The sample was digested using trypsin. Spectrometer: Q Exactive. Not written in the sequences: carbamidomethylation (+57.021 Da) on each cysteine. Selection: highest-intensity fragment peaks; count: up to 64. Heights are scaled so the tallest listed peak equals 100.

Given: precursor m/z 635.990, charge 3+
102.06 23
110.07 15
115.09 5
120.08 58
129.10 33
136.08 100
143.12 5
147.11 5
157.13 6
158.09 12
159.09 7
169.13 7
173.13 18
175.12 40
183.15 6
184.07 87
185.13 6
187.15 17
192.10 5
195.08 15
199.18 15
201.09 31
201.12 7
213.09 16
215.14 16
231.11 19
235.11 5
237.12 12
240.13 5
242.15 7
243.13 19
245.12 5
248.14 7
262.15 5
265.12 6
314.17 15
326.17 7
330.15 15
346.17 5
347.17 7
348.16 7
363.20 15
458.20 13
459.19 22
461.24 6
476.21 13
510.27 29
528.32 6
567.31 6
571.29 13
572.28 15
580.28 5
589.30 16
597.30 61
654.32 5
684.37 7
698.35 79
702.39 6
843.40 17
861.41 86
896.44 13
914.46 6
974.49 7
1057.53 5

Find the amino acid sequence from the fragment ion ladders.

The uncharged mass of the precursor at m/z 635.990 (3+) is 1904.948 Da.

The y series is read from the C-terminus and starts from water plus a proton (19.018):
y1 175.12: +156.10 = R
y2 262.15: +87.03 = S
y3 363.20: +101.05 = T
y4 510.27: +147.07 = F
y5 597.30: +87.03 = S
y6 698.35: +101.05 = T
y7 861.41: +163.06 = Y
y8 974.49: +113.08 = L/I
Remainder from the last y ion to MH+: 931.47 = a gap (residues unknown)

b ladder (N-terminus first), start = proton (1.007):
b? 347.17: +346.16 = a gap (residues unknown)
b? 476.21: +129.04 = E
b? 589.30: +113.09 = L/I
b? 702.39: +113.09 = L/I

Between the cleavages of b 702.39 and y 974.49, by the precursor mass: 230.08 = a gap consistent with E + T

Partial sequence: [346.16 Da]ELL[230.08 Da]LYTSFTSR. L is written for L/I.

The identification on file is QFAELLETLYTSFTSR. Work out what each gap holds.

Gap 346.16 -> QFA (346.164)
Gap 230.08 -> ET (230.090)
The peptide's calculated mass is 1904.952 Da.

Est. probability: 99%
Fragment assignments:
y1 +R 175.12
y2 +S 262.15
y3 +T 363.20
y4 +F 510.27
y5 +S 597.30
y6 +T 698.35
y7 +Y 861.41
y8 +L 974.49
b3 +QFA 347.17
b4 +E 476.21
b5 +L 589.30
b6 +L 702.39
y1-NH3 158.09
y2-NH3 245.12
y3-NH3 346.17
y5-NH3 580.28
y7-H2O 843.40
y9-H2O 1057.53
b3-NH3 330.15
b4-H2O 458.20
b4-NH3 459.19
b5-H2O 571.29
b5-NH3 572.28
b6-H2O 684.37
b8-H2O 914.46
a2 248.14
internal-TL-CO 187.15
internal-AE 201.09
internal-TL 215.14
internal-YT-CO 237.12
internal-EL 243.13
internal-YT 265.12
internal-AEL 314.17
internal-FAE 348.16
internal-FAEL 461.24
E immonium 102.06
F immonium 120.08
Y immonium 136.08